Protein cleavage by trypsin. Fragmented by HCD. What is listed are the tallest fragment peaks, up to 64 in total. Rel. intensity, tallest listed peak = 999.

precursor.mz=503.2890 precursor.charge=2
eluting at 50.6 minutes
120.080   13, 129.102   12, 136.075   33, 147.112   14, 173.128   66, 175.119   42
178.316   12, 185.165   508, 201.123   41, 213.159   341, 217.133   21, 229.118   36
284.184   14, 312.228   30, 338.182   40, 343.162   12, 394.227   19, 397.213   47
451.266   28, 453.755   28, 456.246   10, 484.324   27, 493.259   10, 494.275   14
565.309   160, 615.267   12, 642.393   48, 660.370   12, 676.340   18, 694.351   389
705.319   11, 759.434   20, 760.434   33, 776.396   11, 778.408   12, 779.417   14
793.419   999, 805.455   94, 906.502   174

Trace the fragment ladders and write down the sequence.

A neutral mass of 1004.563 Da follows from the precursor at m/z 503.2890 with charge 2+.

y series (read from the C-terminus; start 19.018, water plus a proton):
y1 175.119: +156.101 = R
y2 338.182: +163.063 = Y
y3 451.266: +113.084 = L/I
y4 565.309: +114.043 = N
y5 694.351: +129.042 = E
y6 793.419: +99.068 = V
y7 906.502: +113.083 = L/I
The gap from the last y ion to the whole peptide (MH+) is 99.07, which corresponds to V

Series: b; read from: N-terminus; start: a proton (1.007):
b2 213.159: +212.152 = a mass that would fit L/I + V
b3 312.228: +99.069 = V

The matched sequence, VLVENLYR, has a theoretical mass of 1004.565 Da. The mass differences alone cannot distinguish L from I.

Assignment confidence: 99%
Annotated peaks: 793.419 y6 | 185.165 a2 | 694.351 y5 | 213.159 b2 | 906.502 y7 | 565.309 y4 | 397.213 y6(2+) | 175.119 y1 | 201.123 int(VE-CO) | 338.182 y2 | 229.118 int(VE) | 136.075 immonium Y | 312.228 b3 | 453.755 y7(2+) | 451.266 y3 | 676.340 y5-H2O | 343.162 int(VEN) | 776.396 y6-NH3 | 456.246 int(LVEN)